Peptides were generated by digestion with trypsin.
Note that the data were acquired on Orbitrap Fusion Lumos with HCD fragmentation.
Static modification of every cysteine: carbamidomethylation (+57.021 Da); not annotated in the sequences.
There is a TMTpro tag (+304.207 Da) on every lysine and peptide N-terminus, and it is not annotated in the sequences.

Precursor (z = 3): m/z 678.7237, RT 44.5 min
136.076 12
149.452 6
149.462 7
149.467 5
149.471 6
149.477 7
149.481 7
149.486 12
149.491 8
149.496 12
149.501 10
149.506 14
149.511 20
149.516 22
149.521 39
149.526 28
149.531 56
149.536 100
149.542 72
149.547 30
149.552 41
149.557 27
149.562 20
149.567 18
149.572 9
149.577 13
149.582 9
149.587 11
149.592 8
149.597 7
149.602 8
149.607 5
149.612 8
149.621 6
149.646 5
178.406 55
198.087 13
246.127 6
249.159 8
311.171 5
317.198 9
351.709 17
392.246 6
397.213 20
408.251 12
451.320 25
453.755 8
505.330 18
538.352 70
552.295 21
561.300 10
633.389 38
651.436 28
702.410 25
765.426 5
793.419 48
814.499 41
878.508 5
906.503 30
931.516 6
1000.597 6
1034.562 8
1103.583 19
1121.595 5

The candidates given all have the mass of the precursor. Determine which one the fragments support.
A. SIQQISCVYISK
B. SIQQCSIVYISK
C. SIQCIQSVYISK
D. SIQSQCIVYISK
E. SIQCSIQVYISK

Answer: C

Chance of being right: 0.99
Assignments: imm Y 136.076; b1 392.246; y1 451.320; b2 505.330; y2 538.352; b3 633.389; y3 651.436; y10^2 765.426; b4 793.419; y4 814.499; a5 878.508; b5 906.503; y6 1000.597; b6 1034.562; b7-H2O 1103.583; b7 1121.595